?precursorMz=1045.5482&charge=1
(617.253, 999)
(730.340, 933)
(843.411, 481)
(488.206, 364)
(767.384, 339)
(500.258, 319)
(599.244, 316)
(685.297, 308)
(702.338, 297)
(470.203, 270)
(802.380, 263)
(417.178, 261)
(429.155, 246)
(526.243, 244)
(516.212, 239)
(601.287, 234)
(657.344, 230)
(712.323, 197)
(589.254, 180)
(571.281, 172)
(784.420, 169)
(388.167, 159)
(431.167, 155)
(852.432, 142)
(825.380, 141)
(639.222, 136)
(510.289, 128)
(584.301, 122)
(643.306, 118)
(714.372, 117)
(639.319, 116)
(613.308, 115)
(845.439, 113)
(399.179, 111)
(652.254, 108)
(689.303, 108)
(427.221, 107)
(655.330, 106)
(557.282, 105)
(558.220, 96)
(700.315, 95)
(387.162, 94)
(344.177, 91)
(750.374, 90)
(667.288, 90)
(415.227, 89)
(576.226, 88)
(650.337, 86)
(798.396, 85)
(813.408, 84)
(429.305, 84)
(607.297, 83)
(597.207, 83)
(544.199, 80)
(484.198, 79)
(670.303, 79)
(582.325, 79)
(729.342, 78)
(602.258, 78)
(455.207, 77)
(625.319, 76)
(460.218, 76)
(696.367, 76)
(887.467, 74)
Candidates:
  TEWAEILAL 99%
PTMs: none
Molecular formula: C49H76N10O15
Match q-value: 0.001
Protein match: Protein Aster-A (GRAMD1A, Q96CP6)
Residues: 661-669
Observed mass: 1044.541 Da
Order taken from the database: T1-W3, A8-L9
Ions assigned: 387.16 internal EWA; 417.18 b3; 429.31 y4; 460.22 a4; 470.20 b4-H2O; 488.21 b4; 516.21 internal EWAE; 589.25 a5; 599.24 b5-H2O; 617.25 b5; 702.34 a6; 712.32 b6-H2O; 730.34 b6; 825.38 b7-H2O; 843.41 b7

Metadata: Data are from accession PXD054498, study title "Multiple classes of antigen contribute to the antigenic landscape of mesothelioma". Sample from Homo sapiens. No protease was used to prepare these peptides. Acquisition instrument: Bruker Daltonics timsTOF series.